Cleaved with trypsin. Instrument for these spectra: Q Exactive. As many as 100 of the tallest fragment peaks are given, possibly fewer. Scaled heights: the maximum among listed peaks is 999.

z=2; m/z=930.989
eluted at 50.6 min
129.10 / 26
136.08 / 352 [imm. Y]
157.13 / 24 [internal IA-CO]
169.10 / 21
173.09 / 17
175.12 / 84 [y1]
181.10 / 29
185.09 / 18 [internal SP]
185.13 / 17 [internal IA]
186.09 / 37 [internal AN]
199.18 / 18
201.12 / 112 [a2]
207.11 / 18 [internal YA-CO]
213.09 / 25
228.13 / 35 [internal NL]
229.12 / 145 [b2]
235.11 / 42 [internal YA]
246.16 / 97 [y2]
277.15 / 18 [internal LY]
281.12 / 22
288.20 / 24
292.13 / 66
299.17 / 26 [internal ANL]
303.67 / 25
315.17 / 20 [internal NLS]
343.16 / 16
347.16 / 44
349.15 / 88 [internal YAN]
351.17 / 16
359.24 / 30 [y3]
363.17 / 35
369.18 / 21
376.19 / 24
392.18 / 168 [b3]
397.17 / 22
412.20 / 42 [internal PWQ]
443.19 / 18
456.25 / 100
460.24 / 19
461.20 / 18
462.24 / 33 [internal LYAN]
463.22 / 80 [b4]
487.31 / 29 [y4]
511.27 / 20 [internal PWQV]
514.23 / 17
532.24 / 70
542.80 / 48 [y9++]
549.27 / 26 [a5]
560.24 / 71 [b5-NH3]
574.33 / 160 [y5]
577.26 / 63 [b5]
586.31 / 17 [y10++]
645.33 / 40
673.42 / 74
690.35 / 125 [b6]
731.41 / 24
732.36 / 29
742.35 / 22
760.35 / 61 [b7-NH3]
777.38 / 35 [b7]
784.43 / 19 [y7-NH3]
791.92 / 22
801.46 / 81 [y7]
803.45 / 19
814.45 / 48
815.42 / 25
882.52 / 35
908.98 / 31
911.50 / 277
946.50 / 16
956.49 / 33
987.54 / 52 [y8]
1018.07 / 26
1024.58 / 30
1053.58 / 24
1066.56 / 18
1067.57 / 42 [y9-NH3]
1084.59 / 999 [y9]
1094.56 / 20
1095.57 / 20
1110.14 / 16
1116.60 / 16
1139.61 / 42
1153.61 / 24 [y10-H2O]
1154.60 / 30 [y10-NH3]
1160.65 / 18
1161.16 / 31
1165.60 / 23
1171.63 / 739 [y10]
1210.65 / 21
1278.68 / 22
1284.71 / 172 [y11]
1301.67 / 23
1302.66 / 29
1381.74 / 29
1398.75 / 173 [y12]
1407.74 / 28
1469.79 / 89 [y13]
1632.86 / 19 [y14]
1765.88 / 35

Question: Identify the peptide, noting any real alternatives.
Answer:
#1 DLYANLSPWQVSQIAR: confident, 99%

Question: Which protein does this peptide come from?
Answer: Acetyl-coenzyme A carboxylase carboxyl transferase subunit alpha (accA, A0A0J5WQG3, Burkholderia cepacia), residues 50 to 65; number of other genes with the same peptide: 1.

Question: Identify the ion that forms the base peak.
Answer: What appears at m/z 1084.59 is y9, namely the last 9 residues (PWQVSQIAR), charge 1+.

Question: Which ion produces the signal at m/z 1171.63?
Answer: Peak at m/z 1171.63, assigned y10: the last 10 residues (SPWQVSQIAR), charge 1+.

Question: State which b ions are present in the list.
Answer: b2, b3, b4, b5, b6 and b7.